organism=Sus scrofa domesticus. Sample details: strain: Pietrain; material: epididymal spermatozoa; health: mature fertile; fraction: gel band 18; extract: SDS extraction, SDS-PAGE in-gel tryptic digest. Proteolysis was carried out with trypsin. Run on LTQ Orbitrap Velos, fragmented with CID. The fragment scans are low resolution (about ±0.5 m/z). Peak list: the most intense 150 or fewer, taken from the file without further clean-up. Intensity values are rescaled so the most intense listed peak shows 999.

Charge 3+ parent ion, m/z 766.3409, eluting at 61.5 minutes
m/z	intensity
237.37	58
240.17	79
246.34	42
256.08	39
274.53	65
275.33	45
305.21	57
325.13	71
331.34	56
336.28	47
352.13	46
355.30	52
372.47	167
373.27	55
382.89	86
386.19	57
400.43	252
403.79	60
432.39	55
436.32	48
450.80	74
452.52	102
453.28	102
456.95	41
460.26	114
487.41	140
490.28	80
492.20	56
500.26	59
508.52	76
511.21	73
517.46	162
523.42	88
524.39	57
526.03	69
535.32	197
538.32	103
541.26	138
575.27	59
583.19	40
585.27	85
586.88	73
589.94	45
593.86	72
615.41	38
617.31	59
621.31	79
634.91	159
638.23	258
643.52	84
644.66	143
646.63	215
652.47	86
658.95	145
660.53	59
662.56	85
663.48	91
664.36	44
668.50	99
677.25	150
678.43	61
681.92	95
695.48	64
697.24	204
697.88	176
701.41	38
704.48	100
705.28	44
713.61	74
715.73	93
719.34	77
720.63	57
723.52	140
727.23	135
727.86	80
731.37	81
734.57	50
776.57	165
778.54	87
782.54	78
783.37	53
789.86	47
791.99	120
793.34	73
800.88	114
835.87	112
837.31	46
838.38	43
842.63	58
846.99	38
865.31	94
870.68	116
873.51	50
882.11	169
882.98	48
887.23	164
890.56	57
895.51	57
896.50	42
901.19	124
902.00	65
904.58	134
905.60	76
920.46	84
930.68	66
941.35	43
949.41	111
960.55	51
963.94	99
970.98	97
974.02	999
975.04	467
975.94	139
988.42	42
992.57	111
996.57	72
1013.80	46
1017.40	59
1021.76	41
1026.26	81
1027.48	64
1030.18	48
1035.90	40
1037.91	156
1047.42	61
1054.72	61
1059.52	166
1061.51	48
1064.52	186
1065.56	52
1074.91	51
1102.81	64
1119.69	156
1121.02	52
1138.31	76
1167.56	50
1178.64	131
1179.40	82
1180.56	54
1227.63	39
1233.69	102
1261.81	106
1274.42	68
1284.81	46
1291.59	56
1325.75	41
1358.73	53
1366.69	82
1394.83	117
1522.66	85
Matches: {"GM[Dioxidation]GAWPSWTLNC[Carbamidomethyl]QNSDTLAR": "65%", "GMGAW[Dioxidation]PSWTLNC[Carbamidomethyl]QNSDTLAR": "20%", "something else": "15%"}
Localization is not certain.
Annotation under the best match: 246.34 y2, 460.26 y4, 662.56 y6, 776.57 y7, 904.58 y8, 1064.52 y9, 1178.64 y10, 589.94 y10(2+), 1291.59 y11, 646.63 y11(2+), 882.11 y15(2+), 535.32 b5, 719.34 b7, 1119.69 b10, 1233.69 b11, 701.41 b7-H2O, 697.24 y12(2+) or b12(2+), 1065.56 y9 isotope